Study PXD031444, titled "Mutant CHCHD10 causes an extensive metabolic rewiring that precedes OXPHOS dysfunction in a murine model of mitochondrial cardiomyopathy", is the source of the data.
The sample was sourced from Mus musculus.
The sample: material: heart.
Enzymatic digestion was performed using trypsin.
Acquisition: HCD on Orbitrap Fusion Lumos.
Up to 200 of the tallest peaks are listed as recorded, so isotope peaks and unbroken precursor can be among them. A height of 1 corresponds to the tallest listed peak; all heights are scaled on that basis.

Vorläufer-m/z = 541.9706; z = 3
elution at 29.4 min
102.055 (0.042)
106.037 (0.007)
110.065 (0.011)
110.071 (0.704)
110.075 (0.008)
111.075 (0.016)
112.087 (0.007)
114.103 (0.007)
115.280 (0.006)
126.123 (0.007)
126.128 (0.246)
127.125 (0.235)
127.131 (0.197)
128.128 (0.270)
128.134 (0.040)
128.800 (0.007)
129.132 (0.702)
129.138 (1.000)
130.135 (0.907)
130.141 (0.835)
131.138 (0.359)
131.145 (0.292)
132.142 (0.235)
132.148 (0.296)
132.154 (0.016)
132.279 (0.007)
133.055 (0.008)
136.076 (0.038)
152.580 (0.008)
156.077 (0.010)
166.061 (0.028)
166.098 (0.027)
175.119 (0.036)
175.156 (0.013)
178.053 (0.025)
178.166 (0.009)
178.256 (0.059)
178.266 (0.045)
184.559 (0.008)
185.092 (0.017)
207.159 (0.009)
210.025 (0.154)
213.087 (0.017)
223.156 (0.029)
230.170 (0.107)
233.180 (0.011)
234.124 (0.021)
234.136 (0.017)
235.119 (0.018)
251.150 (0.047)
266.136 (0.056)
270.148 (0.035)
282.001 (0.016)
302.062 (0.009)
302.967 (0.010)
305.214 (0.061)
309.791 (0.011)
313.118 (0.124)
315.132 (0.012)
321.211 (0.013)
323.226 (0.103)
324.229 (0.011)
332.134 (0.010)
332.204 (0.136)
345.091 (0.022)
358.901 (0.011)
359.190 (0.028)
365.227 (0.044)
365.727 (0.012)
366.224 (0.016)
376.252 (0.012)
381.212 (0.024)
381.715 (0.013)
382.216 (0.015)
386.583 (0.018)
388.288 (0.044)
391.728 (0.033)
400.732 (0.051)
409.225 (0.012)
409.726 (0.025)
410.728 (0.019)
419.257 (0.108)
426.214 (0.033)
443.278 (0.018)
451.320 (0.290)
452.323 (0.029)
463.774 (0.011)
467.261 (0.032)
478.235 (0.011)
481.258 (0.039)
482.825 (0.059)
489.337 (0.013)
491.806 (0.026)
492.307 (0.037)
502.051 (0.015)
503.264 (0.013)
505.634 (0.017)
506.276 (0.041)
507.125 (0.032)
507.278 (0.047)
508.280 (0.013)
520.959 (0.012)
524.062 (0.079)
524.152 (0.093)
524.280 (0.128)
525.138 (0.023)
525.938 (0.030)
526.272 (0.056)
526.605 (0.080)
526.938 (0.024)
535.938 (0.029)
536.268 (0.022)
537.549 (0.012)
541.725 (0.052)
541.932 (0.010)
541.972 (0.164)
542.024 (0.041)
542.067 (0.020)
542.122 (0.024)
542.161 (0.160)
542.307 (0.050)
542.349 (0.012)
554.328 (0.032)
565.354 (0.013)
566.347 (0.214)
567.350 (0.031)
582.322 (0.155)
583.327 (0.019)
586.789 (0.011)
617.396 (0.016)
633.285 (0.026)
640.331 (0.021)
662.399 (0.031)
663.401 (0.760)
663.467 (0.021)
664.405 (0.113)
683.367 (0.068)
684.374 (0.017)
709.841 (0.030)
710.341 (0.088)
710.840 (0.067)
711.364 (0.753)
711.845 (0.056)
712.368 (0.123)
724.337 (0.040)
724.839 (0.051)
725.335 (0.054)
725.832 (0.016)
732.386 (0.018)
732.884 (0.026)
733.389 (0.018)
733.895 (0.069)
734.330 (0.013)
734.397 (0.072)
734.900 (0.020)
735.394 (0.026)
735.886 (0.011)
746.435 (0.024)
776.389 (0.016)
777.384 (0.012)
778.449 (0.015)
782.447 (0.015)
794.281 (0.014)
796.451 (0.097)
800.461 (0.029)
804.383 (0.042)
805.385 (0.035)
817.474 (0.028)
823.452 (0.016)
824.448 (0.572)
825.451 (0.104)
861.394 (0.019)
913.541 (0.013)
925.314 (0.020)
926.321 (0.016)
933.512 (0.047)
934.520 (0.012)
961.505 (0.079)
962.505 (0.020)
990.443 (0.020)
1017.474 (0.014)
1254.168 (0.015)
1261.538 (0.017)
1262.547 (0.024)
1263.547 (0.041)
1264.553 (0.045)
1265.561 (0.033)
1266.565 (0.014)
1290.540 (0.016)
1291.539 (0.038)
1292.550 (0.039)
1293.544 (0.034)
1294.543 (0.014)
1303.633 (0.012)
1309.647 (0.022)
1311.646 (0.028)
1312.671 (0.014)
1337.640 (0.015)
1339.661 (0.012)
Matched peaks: y1 +K(+304.21) at 451.32 | y2 +D at 566.35 | y3 +P at 663.40 | y3++ at 332.20 | y4 +H at 800.46 | y4++ at 400.73 | y5 +L at 913.54 | b1 +(+304.21)-N at 419.26 | b2 +Y at 582.32 | b3 +E at 711.36 | b4 +L at 824.45 | b5 +H at 961.51 | b5++ at 481.26 | y4-H2O at 782.45 | y4-H2O++ at 391.73 | a2 at 554.33 | a3 at 683.37 | a4 at 796.45 | a5 at 933.51 | prec+++ at 541.97 | internal-PD-CO at 185.09 | internal-PD at 213.09 | internal-LH-CO at 223.16 | internal-HP at 235.12 | internal-LH at 251.15 | immonium E at 102.06 | immonium H at 110.07 | immonium Y at 136.08 | cleaved tag at 305.21 | reporter ion at 126.12 | reporter ion at 126.13 | reporter ion at 127.13 | reporter ion at 127.13 | reporter ion at 128.13 | reporter ion at 128.13 | reporter ion at 129.13 | reporter ion at 129.14 | reporter ion at 130.14 | reporter ion at 130.14 | reporter ion at 131.14 | reporter ion at 131.15 | reporter ion at 132.14 | reporter ion at 132.15 | reporter ion at 132.15 | immonium H isotope at 111.08 | y1 isotope at 452.32 | y2 isotope at 567.35 | b2 isotope at 583.33 | y3 isotope at 664.41 | a3 isotope at 684.37 | b3 isotope at 712.37 | b4 isotope at 825.45 | a5 isotope at 934.52 | b5 isotope at 962.51
Match: (+304.21)-NYELHPDK(+304.21)
Confidence: 0.99
Modifications: a TMTpro tag on the N-terminus and a TMTpro tag on K8 | Molecular formula: C61[13C]14H116N14[15N]4O21 | Theoretical neutral mass: 1622.8914 Da | Error: -0.8 ppm | Explained intensity: 71% | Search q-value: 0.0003 | Measured neutral mass: 1622.890 Da | Order taken from the database: none